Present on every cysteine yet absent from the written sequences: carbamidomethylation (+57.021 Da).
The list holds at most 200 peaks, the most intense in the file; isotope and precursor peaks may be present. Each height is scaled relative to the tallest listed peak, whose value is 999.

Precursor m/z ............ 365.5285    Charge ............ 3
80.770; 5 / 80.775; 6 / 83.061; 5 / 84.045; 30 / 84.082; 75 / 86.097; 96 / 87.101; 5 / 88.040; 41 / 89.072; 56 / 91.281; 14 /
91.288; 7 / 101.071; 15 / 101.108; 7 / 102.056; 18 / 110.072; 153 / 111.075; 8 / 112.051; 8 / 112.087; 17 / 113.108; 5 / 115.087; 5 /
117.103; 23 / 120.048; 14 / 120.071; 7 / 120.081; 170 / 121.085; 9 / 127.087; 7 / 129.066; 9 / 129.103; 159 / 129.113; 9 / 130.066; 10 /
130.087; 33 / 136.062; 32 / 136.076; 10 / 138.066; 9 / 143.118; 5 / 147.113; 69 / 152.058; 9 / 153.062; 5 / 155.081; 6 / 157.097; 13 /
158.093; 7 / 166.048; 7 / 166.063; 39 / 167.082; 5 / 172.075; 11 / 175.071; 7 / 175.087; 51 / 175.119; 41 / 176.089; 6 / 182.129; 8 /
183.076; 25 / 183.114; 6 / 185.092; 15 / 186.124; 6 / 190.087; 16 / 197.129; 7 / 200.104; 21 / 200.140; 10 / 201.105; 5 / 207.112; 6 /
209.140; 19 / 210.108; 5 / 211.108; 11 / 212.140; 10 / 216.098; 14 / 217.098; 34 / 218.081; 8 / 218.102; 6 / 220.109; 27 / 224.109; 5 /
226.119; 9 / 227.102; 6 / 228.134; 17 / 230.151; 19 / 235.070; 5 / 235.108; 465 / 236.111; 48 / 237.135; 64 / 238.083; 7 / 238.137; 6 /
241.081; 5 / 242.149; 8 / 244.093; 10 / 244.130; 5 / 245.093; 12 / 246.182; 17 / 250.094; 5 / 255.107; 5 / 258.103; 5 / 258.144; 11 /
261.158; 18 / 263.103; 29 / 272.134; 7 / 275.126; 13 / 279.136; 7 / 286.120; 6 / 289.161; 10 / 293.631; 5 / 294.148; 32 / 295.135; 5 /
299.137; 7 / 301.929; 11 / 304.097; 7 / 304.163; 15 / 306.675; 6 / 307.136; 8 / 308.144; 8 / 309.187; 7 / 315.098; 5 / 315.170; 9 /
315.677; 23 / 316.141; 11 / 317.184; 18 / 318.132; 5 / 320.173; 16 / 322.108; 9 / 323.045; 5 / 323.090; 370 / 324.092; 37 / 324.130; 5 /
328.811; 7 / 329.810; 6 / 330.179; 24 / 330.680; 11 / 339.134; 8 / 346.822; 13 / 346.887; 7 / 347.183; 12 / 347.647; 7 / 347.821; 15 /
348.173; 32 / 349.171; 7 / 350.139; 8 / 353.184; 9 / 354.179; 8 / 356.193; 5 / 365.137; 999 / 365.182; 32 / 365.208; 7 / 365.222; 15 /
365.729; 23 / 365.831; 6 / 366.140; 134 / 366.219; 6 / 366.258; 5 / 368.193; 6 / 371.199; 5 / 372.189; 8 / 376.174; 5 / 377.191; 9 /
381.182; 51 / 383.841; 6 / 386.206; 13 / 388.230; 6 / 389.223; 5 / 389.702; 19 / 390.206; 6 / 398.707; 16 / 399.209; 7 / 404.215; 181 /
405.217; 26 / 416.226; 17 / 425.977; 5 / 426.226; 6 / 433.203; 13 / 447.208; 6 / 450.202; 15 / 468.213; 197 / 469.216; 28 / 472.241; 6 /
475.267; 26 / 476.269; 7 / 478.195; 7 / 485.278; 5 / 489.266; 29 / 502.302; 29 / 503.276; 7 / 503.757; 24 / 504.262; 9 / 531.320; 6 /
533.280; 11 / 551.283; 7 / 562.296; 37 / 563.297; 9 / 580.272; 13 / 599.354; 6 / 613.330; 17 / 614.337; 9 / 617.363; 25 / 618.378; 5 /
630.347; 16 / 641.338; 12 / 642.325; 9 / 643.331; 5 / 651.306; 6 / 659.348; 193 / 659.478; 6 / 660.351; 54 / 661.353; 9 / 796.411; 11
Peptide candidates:
#1 AQVHPSSVNR (prob. 99%)
Molecular formula: C45H75N17O15; Monoisotopic mass: 1093.5629 Da; Error: +0.7 ppm; Intensity explained: 15%; Protein match: ATP-dependent RNA helicase DHX29 (DHX29, Q7Z478); Location: 1254-1263; Protein's organism: Homo sapiens
Fragment ions: 175.119 = y1 | 289.161 = y2 | 388.230 = y3 | 475.267 = y4 | 562.296 = y5 | 659.348 = y6 | 330.179 = y6++ | 796.411 = y7 | 398.707 = y7++ | 200.104 = b2 | 533.280 = b5 | 354.179 = b7++ | 158.093 = y1-NH3 | 272.134 = y2-NH3 | 371.199 = y3-NH3 | 641.338 = y6-H2O | 642.325 = y6-NH3 | 389.702 = y7-H2O++ | 503.757 = y9-NH3++ | 183.076 = b2-NH3 | 210.108 = b4-NH3++ | 258.144 = b5-H2O++ | 84.045 = imm. Q-NH3 | 101.071 = imm. Q | 110.072 = imm. H | 112.087 = imm. R-NH3 | 129.113 = imm. R | 111.075 = imm. H iso1 | 201.105 = b2 iso1 | 330.680 = y6++ iso1 | 390.206 = y7-H2O++ iso1 | 399.209 = y7++ iso1 | 476.269 = y4 iso1 | 504.262 = y9-NH3++ iso1 | 563.297 = y5 iso1 | 643.331 = y6-NH3 iso1 | 660.351 = y6 iso1 | 661.353 = y6 iso2
Likely also present: HHTAAFEER (3+, m/z 366.51): 275.126 = b2 | 304.163 = y2 | 376.174 = b3 | 433.203 = y3 | 447.208 = b4 | 580.272 = y4

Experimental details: This one is from Homo sapiens. The sample: treatment: vehicle (DMSO); time: 7 h; method: label-free. Enzyme: trypsin. Fragmentation type: HCD.